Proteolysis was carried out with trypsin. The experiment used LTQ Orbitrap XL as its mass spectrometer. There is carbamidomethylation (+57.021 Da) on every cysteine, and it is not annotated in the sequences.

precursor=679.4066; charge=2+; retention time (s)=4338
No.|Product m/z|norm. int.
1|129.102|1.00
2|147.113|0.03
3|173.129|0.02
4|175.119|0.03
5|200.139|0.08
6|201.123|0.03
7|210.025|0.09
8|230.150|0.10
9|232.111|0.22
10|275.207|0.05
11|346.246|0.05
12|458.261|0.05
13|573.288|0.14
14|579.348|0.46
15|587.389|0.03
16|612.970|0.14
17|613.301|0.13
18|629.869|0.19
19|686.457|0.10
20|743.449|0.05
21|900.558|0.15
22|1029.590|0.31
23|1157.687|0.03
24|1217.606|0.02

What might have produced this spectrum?
#1 VTKEDVVAAVAKK 0.99

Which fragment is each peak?
129.102 y1-H2O | 579.348 y11(2+) | 1029.590 y10 | 629.869 y12(2+) | 900.558 y9 | 573.288 b5 | 230.150 internal TK | 686.457 y7 | 200.139 internal AK | 458.261 b4 | 275.207 y2 | 346.246 y3 | 1157.687 y11 | 147.113 y1 | 201.123 b2 | 587.389 y6 | 173.129 a2

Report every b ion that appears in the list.
b2, b4 and b5.

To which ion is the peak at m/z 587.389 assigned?
m/z 587.389 is y6: the last 6 residues (AAVAKK), charge 1+.

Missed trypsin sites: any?
2: after K3 and K12.